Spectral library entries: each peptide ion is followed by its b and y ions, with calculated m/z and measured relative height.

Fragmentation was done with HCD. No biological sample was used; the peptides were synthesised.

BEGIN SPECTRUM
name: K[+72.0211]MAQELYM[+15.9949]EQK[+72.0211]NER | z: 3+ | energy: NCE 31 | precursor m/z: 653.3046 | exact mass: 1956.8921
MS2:
175.119 = 66 "y1"
202.104 = 2 "b3(2+)"
304.162 = 21 "y2"
309.664 = 10 "y4(2+)"
332.164 = 53 "b2"
403.201 = 23 "b3"
418.204 = 55 "y3"
468.728 = 5 "b7(2+)"
511.732 = 12 "y7(2+)"
531.260 = 25 "b4"
593.264 = 4 "y8(2+)"
618.321 = 91 "y4"
660.302 = 98 "b5"
773.386 = 42 "b6"
875.422 = 100 "y6"
879.395 = 6 "y13(2+)"
936.450 = 28 "b7"
1022.457 = 36 "y7"
1185.521 = 16 "y8"
1298.604 = 2 "y9"
END SPECTRUM

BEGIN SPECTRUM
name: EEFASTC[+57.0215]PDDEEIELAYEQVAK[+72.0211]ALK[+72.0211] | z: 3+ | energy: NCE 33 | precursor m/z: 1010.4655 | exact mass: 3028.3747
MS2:
110.071 = 2 "y1(2+)"
219.134 = 100 "y1"
259.092 = 28 "b2"
332.218 = 50 "y2"
403.255 = 14 "y3"
406.161 = 5 "b3"
603.371 = 7 "y4"
665.278 = 4 "b6"
END SPECTRUM

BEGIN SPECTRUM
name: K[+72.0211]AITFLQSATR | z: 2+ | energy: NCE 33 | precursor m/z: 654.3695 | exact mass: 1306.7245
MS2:
175.119 = 10 "y1"
272.160 = 57 "b2"
276.167 = 2 "y2"
347.204 = 3 "y3"
385.245 = 39 "b3"
434.236 = 12 "y4"
486.292 = 4 "b4"
562.294 = 19 "y5"
633.361 = 1 "b5"
675.378 = 24 "y6"
822.447 = 41 "y7"
923.495 = 100 "y8"
1036.579 = 75 "y9"
1107.616 = 29 "y10"
END SPECTRUM

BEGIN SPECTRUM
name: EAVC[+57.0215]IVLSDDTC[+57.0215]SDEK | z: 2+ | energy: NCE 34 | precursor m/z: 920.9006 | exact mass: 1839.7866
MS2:
147.113 = 22 "y1"
201.087 = 31 "b2"
276.155 = 8 "y2"
300.155 = 14 "b3"
460.186 = 18 "b4"
478.214 = 9 "y4"
573.270 = 17 "b5"
638.245 = 16 "y5"
672.339 = 7 "b6"
739.293 = 18 "y6"
854.320 = 19 "y7"
856.379 = 100 "y15(2+)"
969.347 = 17 "y8"
1056.379 = 83 "y9"
1169.463 = 70 "y10"
1268.531 = 67 "y11"
1381.615 = 15 "y12"
END SPECTRUM

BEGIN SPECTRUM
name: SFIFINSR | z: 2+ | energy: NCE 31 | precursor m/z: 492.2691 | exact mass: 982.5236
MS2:
175.119 = 24 "y1"
235.108 = 49 "b2"
262.151 = 6 "y2"
318.677 = 2 "y5(2+)"
348.192 = 16 "b3"
376.194 = 14 "y3"
489.278 = 30 "y4"
495.260 = 1 "b4"
608.344 = 1 "b5"
636.346 = 100 "y5"
749.430 = 48 "y6"
896.499 = 2 "y7"
END SPECTRUM